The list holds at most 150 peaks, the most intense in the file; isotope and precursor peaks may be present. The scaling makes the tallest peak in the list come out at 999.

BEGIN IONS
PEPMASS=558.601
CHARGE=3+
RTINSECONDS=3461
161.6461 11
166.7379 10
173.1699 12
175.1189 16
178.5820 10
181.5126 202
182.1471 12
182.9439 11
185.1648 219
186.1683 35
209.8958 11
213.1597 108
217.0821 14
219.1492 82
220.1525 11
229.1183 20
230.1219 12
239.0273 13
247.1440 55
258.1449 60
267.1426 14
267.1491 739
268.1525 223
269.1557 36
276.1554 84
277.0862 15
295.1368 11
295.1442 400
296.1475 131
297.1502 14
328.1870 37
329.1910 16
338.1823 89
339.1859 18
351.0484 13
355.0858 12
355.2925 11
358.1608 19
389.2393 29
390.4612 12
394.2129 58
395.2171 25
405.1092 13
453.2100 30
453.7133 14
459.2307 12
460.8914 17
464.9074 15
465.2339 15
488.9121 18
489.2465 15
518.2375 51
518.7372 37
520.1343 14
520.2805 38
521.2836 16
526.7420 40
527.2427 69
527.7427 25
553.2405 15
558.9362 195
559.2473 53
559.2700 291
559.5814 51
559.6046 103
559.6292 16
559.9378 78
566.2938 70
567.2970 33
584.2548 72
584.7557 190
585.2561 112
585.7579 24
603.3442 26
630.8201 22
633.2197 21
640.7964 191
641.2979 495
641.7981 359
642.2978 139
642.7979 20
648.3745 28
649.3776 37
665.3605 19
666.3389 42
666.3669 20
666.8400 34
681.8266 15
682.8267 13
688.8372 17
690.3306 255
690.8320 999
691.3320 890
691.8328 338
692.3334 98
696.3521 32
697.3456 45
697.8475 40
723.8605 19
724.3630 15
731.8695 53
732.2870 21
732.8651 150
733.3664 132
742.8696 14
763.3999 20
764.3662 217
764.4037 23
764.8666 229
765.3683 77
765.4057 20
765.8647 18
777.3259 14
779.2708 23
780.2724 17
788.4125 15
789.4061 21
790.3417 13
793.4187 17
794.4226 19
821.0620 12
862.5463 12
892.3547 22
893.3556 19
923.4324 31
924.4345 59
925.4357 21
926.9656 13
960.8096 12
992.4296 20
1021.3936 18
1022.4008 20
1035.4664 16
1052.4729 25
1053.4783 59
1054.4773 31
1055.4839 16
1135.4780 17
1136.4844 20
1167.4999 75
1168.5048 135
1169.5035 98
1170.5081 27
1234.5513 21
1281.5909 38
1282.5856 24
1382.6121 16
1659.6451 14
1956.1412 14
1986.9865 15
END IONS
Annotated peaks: 276.1554 [y2] | 389.2393 [y3] | 520.2805 [y4] | 648.3745 [y5] | 763.3999 [y6] | 923.4324 [y7] | 1052.4729 [y8] | 526.7420 [y8^2+] | 1167.4999 [y9] | 584.2548 [y9^2+] | 640.7964 [y10^2+] | 690.3306 [y11^2+] | 295.1442 [b2] | 394.2129 [b3] | 258.1449 [y2-H2O] | 453.2100 [y7-H2O^2+] | 267.1491 [a2] | 185.1648 [internal VL-CO] | 213.1597 [internal VL] | 219.1492 [internal FV-CO] | 229.1183 [internal LD] | 247.1440 [internal FV] | 328.1870 [internal VLD] | 358.1608 [internal LDE] | 405.1092 [internal DEC(+57.02)] | 520.1343 [internal DEC(+57.02)D] | 186.1683 [internal VL-CO isotope] | 220.1525 [internal FV-CO isotope] | 268.1525 [a2 isotope] | 269.1557 [a2 2nd isotope] | 296.1475 [b2 isotope] | 297.1502 [b2 2nd isotope] | 329.1910 [internal VLD isotope] | 395.2171 [b3 isotope] | 453.7133 [y7-H2O^2+ isotope] | 521.2836 [y4 isotope]
What it could be: {"FFVLDEC(+57.02)DKMLEK": "almost certain, 99%"}
PTMs: carbamidomethylation on C7; Formula: C75H116N16O23S2; Calculated monoisotopic mass: 1672.7841 Da; Intensity explained: 30%; Cleavages seen: 10 of 12; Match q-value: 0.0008; Protein: RNA helicase (CHLRE_17g719000v5, A8JIJ1); Location: 187-199; Organism: Chlamydomonas reinhardtii; Neutral mass: 1672.781 Da; Order not shown by the fragments: E12-K13
Likely co-fragmented peptide: EWESAEM(+15.99)QVLDYR, charge 3, m/z 557.92; its peaks: 175.1189 [y1] | 338.1823 [y2] | 566.2938 [y4] | 665.3605 [y5] | 732.2870 [b6] | 793.4187 [y6]

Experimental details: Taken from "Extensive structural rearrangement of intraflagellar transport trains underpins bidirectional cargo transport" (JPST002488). The specimen is from Chlamydomonas reinhardtii. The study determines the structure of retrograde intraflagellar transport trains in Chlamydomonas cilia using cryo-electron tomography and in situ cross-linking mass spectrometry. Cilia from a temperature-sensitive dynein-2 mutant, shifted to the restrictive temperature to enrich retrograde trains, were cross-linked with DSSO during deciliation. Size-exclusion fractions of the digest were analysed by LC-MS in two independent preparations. Sample details: strain: CC-4422 (dhc1b-3, mt+); genotype: dhc1b-3 temperature-sensitive dynein-2 heavy chain mutant; material: cilia; treatment: 34 °C for 10 hours, in situ DSSO cross-linking; medium: Tris-acetate-phosphate (TAP); extract: DSSO cross-linked peptides, size exclusion chromatography fraction; fraction: SEC B12. The protein sample was treated with trypsin for digestion. Data acquired on Orbitrap Eclipse.